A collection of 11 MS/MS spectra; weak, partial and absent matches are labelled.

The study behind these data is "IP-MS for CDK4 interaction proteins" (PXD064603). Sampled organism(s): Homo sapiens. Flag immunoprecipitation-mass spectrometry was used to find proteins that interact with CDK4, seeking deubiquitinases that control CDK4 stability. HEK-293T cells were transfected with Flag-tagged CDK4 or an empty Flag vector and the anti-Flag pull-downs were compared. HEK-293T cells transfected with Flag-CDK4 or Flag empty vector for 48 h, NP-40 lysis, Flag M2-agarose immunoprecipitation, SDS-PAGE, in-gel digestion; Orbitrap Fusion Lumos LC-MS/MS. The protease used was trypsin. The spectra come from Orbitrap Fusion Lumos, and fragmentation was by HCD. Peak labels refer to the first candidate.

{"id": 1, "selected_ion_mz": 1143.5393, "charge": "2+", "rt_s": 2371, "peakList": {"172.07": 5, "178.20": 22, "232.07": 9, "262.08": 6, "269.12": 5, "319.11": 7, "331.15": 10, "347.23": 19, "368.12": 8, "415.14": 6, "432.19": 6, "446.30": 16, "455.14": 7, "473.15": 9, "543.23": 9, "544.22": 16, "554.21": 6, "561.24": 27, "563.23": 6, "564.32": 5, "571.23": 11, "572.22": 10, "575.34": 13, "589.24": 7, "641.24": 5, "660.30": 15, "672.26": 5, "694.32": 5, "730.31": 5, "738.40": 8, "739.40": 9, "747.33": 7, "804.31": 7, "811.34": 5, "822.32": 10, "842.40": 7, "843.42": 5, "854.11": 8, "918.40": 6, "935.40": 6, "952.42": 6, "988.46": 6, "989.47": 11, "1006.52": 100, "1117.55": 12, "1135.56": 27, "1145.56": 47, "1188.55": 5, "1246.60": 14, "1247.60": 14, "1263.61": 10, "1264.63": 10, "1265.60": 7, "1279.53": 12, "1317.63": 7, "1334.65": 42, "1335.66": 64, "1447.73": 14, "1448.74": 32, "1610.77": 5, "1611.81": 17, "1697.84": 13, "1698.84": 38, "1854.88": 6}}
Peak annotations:
m/z 347.23: y3
m/z 446.30: y4
m/z 575.34: y5
m/z 738.40: y6
m/z 1006.52: y9
m/z 1135.56: y10
m/z 1263.61: y11
m/z 1334.65: y12
m/z 1447.73: y13
m/z 1610.77: y14
m/z 1697.84: y15
m/z 172.07: b2
m/z 589.24: b6
m/z 952.42: b9
m/z 1117.55: y10-H2O
m/z 1246.60: y11-NH3
m/z 1317.63: y12-NH3
m/z 415.14: b4-H2O
m/z 473.15: b5-NH3
m/z 571.23: b6-H2O
m/z 572.22: b6-NH3
m/z 822.32: b8-NH3
m/z 935.40: b9-NH3
m/z 232.07: internal-C[Propionamide]G
m/z 262.08: internal-SC[Propionamide]
m/z 269.12: internal-PGN
m/z 319.11: internal-GSC[Propionamide]
m/z 331.15: internal-C[Propionamide]GV
m/z 432.19: internal-PGNY
m/z 660.30: internal-PGNYEV
m/z 1247.60: y11-NH3 M+1
m/z 1335.66: y12 M+1
Likeliest peptide: NGSC[Propionamide]GVSYIAQEPGNYEVSIK [75%]

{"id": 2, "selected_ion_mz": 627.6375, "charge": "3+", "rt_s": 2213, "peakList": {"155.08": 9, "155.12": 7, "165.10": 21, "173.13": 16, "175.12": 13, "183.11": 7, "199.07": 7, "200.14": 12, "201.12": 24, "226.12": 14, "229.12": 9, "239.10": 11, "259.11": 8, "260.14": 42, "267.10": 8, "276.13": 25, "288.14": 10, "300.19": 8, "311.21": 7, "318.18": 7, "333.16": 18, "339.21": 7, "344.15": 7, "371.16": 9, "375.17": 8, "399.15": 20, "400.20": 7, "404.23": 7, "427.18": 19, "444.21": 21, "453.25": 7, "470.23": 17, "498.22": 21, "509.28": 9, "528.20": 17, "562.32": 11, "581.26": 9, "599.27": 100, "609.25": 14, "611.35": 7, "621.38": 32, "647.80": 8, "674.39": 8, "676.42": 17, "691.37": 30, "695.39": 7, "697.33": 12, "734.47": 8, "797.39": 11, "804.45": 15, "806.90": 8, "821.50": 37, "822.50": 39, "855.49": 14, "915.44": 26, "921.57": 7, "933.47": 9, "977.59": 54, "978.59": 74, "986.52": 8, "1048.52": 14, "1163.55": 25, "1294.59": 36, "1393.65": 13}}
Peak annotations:
m/z 562.32: y5
m/z 691.37: y6
m/z 804.45: y7
m/z 1048.52: y9
m/z 1163.55: y10
m/z 1294.59: y11
m/z 647.80: y11++
m/z 1393.65: y12
m/z 697.33: y12++
m/z 797.39: y14++
m/z 288.14: b2
m/z 375.17: b3
m/z 260.14: a2
m/z 300.19: internal-SLV
Likeliest peptide: C[Propionamide]LSLVMDDEIESEAKK [75%]

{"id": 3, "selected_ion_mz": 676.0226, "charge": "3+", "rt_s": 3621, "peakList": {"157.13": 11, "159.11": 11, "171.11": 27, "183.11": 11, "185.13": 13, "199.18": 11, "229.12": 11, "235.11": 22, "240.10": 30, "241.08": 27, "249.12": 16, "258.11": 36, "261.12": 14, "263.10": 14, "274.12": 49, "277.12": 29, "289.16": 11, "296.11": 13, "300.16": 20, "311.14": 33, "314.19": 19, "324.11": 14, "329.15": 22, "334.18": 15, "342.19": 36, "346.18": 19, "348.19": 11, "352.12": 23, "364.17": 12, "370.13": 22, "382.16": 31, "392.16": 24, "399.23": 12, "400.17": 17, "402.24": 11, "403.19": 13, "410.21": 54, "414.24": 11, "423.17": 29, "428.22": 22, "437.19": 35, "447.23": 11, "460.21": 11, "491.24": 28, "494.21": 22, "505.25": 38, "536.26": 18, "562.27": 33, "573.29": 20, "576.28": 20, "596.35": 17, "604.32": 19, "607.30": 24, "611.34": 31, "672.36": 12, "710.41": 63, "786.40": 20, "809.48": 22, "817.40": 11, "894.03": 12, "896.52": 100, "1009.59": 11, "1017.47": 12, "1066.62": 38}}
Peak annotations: none
Likeliest peptide: not identified

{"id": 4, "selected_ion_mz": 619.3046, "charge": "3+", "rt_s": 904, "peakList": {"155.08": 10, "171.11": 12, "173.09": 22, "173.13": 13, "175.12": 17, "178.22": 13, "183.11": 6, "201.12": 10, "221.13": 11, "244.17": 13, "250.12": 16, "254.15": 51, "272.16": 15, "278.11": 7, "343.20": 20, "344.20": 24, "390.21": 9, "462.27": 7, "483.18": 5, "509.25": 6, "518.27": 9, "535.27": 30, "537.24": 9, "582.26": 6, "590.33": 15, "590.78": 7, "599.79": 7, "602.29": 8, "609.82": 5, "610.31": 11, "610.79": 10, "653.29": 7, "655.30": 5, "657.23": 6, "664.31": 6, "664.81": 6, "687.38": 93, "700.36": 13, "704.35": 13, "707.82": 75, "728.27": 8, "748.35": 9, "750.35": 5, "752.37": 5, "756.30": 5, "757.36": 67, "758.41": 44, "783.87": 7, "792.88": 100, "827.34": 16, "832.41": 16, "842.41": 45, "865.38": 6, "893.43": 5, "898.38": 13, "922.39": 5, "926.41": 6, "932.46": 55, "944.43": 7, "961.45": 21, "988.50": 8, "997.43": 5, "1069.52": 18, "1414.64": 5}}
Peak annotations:
m/z 175.12: y1
m/z 462.27: y4
m/z 590.33: y6
m/z 687.38: y7
m/z 344.20: y7++
m/z 932.46: y9
m/z 1069.52: y10
m/z 535.27: y10++
m/z 599.79: y11++
m/z 664.31: y12++
m/z 1414.64: y13
m/z 707.82: y13++
m/z 757.36: y14++
m/z 792.88: y15++
m/z 842.41: y16++
m/z 173.09: b2
m/z 272.16: b3
m/z 343.20: b4
m/z 748.35: b15++
m/z 590.78: y11-H2O++
m/z 655.30: y12-H2O++
m/z 783.87: y15-H2O++
m/z 155.08: b2-H2O
m/z 254.15: b3-H2O
m/z 244.17: a3
m/z 171.11: internal-VA
m/z 173.13: internal-TV-CO
m/z 183.11: internal-TV-H2O
m/z 201.12: internal-TV
m/z 483.18: internal-SEEH
m/z 664.81: y12++ M+1
Likeliest peptide: ATVAVSEEHC[Propionamide]APGATSVR [75%]

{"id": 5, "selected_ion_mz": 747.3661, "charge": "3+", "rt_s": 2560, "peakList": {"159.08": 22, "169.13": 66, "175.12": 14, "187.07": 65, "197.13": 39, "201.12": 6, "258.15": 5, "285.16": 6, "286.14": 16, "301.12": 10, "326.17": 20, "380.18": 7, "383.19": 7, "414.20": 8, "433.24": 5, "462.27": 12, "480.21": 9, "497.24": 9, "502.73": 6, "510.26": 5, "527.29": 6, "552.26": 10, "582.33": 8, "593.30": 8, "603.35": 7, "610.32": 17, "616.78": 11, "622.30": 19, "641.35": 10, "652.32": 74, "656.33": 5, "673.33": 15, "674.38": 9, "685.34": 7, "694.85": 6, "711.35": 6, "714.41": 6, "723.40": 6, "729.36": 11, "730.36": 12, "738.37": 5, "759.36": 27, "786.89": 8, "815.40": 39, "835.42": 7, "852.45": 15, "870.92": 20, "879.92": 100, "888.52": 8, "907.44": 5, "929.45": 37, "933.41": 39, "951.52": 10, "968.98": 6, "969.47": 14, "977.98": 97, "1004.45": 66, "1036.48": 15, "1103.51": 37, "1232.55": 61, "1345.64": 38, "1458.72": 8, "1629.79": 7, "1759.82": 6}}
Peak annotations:
m/z 175.12: y1
m/z 462.27: y4
m/z 622.30: y5
m/z 759.36: y6
m/z 380.18: y6++
m/z 933.41: y7
m/z 1004.45: y8
m/z 502.73: y8++
m/z 1103.51: y9
m/z 552.26: y9++
m/z 1232.55: y10
m/z 616.78: y10++
m/z 1345.64: y11
m/z 673.33: y11++
m/z 1458.72: y12
m/z 786.89: y13++
m/z 1629.79: y14
m/z 815.40: y14++
m/z 879.92: y15++
m/z 929.45: y16++
m/z 977.98: y17++
m/z 652.32: y17+++
m/z 685.34: y18+++
m/z 187.07: b2
m/z 286.14: b3
m/z 383.19: b4
m/z 870.92: y15-H2O++
m/z 968.98: y17-H2O++
m/z 969.47: y17-NH3++
m/z 593.30: b6-H2O
m/z 159.08: a2
m/z 258.15: a3
m/z 169.13: internal-VP-CO
m/z 197.13: internal-VP
m/z 201.12: internal-SL
m/z 285.16: internal-GNL
m/z 301.12: internal-EGN
m/z 326.17: internal-EVP
m/z 414.20: internal-EGNL
m/z 497.24: internal-PVEGN
m/z 610.32: internal-PVEGNL
Likeliest peptide: GEVPVEGNLLEVAC[Propionamide]HC[Carbamidomethyl]SSLR [90%]

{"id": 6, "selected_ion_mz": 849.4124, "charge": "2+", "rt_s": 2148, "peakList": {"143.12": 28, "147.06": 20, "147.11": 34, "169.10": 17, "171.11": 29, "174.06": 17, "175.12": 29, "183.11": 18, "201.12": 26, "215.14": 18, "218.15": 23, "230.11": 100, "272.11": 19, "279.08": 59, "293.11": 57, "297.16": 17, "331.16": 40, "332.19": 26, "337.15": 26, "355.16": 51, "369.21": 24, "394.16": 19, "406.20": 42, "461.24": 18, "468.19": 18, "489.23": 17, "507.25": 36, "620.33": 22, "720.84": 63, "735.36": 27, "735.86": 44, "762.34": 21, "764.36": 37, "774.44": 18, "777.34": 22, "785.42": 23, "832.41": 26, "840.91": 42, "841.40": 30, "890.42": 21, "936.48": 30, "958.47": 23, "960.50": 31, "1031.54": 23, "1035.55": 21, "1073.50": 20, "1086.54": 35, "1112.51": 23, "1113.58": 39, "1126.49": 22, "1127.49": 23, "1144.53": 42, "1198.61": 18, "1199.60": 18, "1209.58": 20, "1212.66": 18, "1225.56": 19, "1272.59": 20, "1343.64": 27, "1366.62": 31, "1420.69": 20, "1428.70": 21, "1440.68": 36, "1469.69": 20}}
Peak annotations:
m/z 147.11: y1
m/z 218.15: y2
m/z 332.19: y3
m/z 461.24: y4
m/z 936.48: y8
m/z 1073.50: y9
m/z 1144.53: y10
m/z 1272.59: y11
m/z 1343.64: y12
m/z 1440.68: y13
m/z 720.84: y13++
m/z 764.36: y14++
m/z 171.11: b2
m/z 762.34: b8
m/z 1366.62: b13
m/z 201.12: y2-NH3
m/z 832.41: y7-NH3
m/z 1126.49: y10-H2O
m/z 1127.49: y10-NH3
m/z 143.12: a2
m/z 297.16: internal-PAQ
m/z 369.21: internal-LSPA
Likeliest peptide: GLSPAQADSQFLENAK, carrying a sodium ion in place of a proton (+21.982 Da) at an undetermined site [90%]

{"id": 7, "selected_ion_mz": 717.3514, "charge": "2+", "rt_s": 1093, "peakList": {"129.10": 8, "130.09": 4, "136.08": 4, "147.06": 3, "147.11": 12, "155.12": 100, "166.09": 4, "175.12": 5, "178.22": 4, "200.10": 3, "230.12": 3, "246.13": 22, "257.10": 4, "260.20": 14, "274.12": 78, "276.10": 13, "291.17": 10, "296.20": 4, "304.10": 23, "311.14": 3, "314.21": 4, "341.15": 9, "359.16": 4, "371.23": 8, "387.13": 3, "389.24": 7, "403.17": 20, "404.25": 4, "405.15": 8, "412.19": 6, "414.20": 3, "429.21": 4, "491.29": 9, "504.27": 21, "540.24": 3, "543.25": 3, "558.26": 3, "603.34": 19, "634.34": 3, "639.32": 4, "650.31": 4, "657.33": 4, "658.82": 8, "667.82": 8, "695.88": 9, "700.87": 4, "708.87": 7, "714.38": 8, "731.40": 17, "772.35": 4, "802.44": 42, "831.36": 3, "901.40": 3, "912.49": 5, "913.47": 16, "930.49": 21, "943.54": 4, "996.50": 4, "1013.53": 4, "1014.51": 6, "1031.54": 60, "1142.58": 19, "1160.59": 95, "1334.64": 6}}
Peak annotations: none
Likeliest peptide: no peptide assigned

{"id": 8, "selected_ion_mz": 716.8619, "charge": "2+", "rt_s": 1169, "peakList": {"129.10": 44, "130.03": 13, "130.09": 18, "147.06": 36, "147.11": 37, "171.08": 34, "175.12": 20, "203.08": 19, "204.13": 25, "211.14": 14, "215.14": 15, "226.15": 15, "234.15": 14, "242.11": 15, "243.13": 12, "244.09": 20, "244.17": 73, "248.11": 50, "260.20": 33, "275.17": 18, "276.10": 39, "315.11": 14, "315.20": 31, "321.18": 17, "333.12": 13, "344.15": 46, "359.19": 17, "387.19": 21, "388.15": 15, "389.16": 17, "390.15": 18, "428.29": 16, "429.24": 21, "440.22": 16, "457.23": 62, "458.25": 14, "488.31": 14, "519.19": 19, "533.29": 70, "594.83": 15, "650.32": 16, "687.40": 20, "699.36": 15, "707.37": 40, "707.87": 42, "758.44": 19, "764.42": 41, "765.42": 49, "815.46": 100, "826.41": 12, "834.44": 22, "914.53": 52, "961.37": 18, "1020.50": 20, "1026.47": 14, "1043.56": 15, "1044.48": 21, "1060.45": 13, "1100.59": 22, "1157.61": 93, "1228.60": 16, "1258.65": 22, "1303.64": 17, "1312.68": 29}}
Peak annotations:
m/z 147.11: y1
m/z 244.17: y2
m/z 315.20: y3
m/z 428.29: y4
m/z 687.40: y7
m/z 758.44: y8
m/z 815.46: y9
m/z 914.53: y10
m/z 1043.56: y11
m/z 1100.59: y12
m/z 1157.61: y13
m/z 1258.65: y14
m/z 276.10: b2
m/z 333.12: b3
m/z 390.15: b4
m/z 519.19: b5
m/z 129.10: y1-H2O
m/z 130.09: y1-NH3
m/z 226.15: y2-H2O
m/z 315.11: b3-H2O
m/z 147.06: a1
m/z 248.11: a2
m/z 244.09: internal-GGE
Likeliest peptide: C[Propionamide]TGGEVGATSALAPK [90%]

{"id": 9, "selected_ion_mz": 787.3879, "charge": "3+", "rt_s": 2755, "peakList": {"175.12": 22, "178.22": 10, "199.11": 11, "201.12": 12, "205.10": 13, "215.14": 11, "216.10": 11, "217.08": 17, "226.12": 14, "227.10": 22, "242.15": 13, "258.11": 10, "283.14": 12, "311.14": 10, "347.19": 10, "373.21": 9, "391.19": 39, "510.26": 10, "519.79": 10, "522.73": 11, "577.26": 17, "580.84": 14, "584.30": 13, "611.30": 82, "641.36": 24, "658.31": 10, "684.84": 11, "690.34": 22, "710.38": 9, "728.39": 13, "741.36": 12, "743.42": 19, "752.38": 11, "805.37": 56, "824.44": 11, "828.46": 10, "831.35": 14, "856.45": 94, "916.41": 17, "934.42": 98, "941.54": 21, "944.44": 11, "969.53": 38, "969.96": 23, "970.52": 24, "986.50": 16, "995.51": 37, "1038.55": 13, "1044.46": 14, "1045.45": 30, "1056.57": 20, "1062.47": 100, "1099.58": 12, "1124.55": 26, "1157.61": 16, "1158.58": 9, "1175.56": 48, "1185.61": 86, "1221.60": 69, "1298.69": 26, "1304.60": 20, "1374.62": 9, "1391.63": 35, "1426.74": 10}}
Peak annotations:
m/z 175.12: y1
m/z 391.19: y3
m/z 577.26: y4
m/z 690.34: y5
m/z 805.37: y6
m/z 934.42: y7
m/z 1062.47: y8
m/z 1175.56: y9
m/z 1304.60: y10
m/z 1391.63: y11
m/z 641.36: b5
m/z 728.39: b6
m/z 856.45: b7
m/z 969.53: b8
m/z 1056.57: b9
m/z 1185.61: b10
m/z 1298.69: b11
m/z 1426.74: b12
m/z 916.41: y7-H2O
m/z 1044.46: y8-H2O
m/z 1045.45: y8-NH3
m/z 522.73: y8-H2O++
m/z 1374.62: y11-NH3
m/z 710.38: b6-H2O
m/z 1038.55: b9-H2O
m/z 519.79: b9-H2O++
m/z 584.30: b10-H2O++
m/z 828.46: a7
m/z 941.54: a8
m/z 1157.61: a10
m/z 201.12: internal-IS
m/z 216.10: internal-SQ
m/z 217.08: internal-ES
m/z 242.15: internal-QI
m/z 258.11: internal-QE
Likeliest peptide: IRELESQISELQEDLE[Carbamidomethyl]SER [75%]

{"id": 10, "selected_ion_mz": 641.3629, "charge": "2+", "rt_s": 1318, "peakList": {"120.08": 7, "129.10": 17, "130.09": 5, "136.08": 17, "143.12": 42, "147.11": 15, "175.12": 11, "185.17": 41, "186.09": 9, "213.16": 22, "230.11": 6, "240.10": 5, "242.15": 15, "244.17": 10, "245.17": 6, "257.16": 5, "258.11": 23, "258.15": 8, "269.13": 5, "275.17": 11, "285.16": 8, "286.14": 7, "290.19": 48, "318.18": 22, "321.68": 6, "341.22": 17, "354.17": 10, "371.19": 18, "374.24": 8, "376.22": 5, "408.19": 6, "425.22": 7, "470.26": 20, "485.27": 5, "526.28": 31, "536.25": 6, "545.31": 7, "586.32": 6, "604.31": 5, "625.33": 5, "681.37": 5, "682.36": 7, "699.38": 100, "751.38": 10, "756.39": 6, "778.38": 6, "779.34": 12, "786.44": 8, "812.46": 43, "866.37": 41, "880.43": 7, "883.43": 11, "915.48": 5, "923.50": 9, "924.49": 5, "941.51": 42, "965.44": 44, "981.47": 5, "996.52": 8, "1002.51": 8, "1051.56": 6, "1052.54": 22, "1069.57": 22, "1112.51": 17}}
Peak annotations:
m/z 175.12: y1
m/z 812.46: y7
m/z 941.51: y8
m/z 1069.57: y9
m/z 213.16: b2
m/z 341.22: b3
m/z 470.26: b4
m/z 923.50: y8-H2O
m/z 924.49: y8-NH3
m/z 1051.56: y9-H2O
m/z 1052.54: y9-NH3
m/z 526.28: y9-H2O++
m/z 185.17: a2
m/z 371.19: internal-ALE[Carbamidomethyl]
Likeliest peptide: LVQEALE[Carbamidomethyl]AVPR [25%]; alternatively LVQELAE[Carbamidomethyl]AVPR [10%]
The order of two neighbouring residues is in doubt.

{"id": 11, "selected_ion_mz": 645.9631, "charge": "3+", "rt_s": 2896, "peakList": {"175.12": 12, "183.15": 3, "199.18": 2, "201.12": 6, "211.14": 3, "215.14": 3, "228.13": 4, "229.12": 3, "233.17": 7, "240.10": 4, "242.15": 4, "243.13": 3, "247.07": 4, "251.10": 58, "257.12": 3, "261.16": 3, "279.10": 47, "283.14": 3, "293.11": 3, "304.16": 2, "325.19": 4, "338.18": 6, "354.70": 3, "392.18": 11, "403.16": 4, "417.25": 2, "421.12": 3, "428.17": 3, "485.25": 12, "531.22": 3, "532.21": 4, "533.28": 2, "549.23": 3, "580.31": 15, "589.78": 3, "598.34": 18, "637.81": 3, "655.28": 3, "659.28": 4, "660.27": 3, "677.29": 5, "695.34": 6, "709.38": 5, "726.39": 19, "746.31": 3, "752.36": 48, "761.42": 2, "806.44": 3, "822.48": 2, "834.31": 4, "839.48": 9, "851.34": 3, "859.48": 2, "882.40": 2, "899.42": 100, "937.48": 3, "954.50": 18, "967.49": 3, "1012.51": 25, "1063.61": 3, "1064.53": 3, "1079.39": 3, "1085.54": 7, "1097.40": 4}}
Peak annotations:
m/z 175.12: y1
m/z 338.18: y2
m/z 485.25: y3
m/z 598.34: y4
m/z 726.39: y5
m/z 839.48: y6
m/z 954.50: y7
m/z 1085.54: y8
m/z 257.12: b2
m/z 549.23: b4
m/z 677.29: b5
m/z 851.34: b6
m/z 1097.40: b8
m/z 937.48: y7-NH3
m/z 240.10: b2-NH3
m/z 403.16: b3-NH3
m/z 531.22: b4-H2O
m/z 532.21: b4-NH3
m/z 659.28: b5-H2O
m/z 834.31: b6-NH3
m/z 1079.39: b8-H2O
m/z 421.12: internal-C[Propionamide]MD
Likeliest peptide: QQYEQC[Propionamide]MDLQLFYR [90%]